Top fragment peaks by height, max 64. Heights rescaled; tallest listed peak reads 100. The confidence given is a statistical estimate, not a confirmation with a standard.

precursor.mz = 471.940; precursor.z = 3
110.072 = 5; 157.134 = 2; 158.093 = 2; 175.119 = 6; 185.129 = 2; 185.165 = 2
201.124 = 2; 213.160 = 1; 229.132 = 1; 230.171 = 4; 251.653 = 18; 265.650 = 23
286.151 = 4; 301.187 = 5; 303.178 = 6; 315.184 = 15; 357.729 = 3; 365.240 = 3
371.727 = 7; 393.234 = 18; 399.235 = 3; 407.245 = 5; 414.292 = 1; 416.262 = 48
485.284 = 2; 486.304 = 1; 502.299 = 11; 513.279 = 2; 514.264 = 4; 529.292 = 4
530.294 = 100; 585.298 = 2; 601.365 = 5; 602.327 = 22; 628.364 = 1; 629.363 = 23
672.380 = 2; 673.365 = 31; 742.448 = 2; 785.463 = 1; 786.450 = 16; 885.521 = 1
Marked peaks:
- 175.12: y1
- 303.18: y3
- 416.26: y4
- 672.38: y7
- 785.46: y8
- 393.23: b1
- 530.29: b2
- 265.65: b2^2
- 629.36: b3
- 315.18: b3^2
- 742.45: b4
- 371.73: b4^2
- 407.25: b5^2
- 158.09: y1-17
- 229.13: y2-17
- 286.15: y3-17
- 399.24: y4-17
- 513.28: y5-17
- 365.24: a1
- 502.30: a2
- 601.37: a3
- 157.13: internal-LA-28
- 185.13: internal-LA
- 185.17: internal-VL-28
- 213.16: internal-VL
- 110.07: immonium H
- 230.17: tag ion
Candidate sequences:
#1 [+229.1629]-YHVLAANLGAR 90%
PTMs: a TMT 6/10/11-plex tag on the N-terminus | Matched intensity: 73% | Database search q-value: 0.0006 | Precursor neutral mass: 1412.798 Da | Residues whose order the peaks leave open: A6-N7, G9-A10

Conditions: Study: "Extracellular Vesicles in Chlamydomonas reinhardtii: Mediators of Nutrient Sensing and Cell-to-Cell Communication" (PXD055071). Sample: Chlamydomonas reinhardtii. Conditions of this sample: material: extracellular vesicles from culture medium. The digesting enzyme was trypsin. Acquisition: HCD on Orbitrap Fusion.